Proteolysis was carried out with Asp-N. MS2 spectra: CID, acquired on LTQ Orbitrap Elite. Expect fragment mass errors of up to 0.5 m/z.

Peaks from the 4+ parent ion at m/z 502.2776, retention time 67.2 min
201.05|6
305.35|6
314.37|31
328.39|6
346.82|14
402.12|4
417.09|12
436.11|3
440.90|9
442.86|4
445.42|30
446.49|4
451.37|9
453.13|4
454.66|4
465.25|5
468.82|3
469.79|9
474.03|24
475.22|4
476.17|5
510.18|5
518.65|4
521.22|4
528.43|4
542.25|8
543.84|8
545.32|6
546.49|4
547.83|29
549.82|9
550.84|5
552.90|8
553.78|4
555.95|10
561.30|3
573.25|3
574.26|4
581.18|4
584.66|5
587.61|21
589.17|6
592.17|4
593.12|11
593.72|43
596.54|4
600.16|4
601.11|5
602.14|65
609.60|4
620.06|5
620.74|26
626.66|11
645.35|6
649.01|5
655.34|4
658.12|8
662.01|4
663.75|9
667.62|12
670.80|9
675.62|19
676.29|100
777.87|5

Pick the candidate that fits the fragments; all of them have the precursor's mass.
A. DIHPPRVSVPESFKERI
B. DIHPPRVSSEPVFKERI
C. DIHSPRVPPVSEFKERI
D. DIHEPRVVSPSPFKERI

Answer: C (DIHSPRVPPVSEFKERI). Ion types: b and y; matched: 12 for A, 10 for B, 15 for C and 10 for D.

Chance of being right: 0.99
Marked peaks: 593.72: b_11++ or y_15+++; 547.83: y_14+++; 346.82: y_5++; 417.09: y_3; 549.82: b_10++; 658.12: b_12++; 552.90: y_9++; 545.32: y_4; 453.13: b_4